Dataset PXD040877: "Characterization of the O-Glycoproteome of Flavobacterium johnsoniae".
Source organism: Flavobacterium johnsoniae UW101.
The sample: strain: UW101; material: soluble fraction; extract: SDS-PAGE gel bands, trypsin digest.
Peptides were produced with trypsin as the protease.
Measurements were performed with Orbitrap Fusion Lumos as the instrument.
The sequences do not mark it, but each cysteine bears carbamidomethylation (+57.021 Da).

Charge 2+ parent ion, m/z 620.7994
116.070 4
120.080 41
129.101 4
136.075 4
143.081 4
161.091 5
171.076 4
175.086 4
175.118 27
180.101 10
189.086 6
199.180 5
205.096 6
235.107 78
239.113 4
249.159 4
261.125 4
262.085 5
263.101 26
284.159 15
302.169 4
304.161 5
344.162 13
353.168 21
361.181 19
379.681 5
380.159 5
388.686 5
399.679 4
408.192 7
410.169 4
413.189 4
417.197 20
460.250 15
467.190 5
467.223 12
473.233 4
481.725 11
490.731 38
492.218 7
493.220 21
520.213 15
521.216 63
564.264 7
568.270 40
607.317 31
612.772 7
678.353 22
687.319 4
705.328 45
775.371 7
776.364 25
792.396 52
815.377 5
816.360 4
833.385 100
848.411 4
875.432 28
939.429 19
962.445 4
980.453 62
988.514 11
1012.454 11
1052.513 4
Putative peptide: STLM[Oxidation]NAFVGER
Conf.: very strong
Theoretical neutral mass: 1239.5918 Da
Error: -6.1 ppm
Cleavages seen: 9 of 10
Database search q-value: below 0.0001
Source protein: GTPase Era (era, A5FIQ9)
Residues: 21-31
Neutral mass: 1239.584 Da
Order taken from the database: S1-T2
Matched peaks: 120.080 [immonium F]; 161.091 [a2]; 171.076 [b2-H2O]; 175.118 [y1]; 189.086 [b2]; 284.159 [b3-H2O]; 302.169 [b3]; 304.161 [y2]; 361.181 [y3]; 460.250 [y4]; 607.317 [y5]; 678.353 [y6]; 775.371 [y7-NH3]; 792.396 [y7]; 875.432 [y8-CH4SO]; 939.429 [y8]; 988.514 [y9-CH4SO]; 1052.513 [y9]
Further peaks fit a co-eluting peptide: DFFGAHTYER (2+, m/z 621.78): 263.101 [b2]; 410.169 [b3]; 467.190 [b4]; 467.223 [y3]; 568.270 [y4]; 705.328 [y5]; 776.364 [y6]; 833.385 [y7]; 980.453 [y8]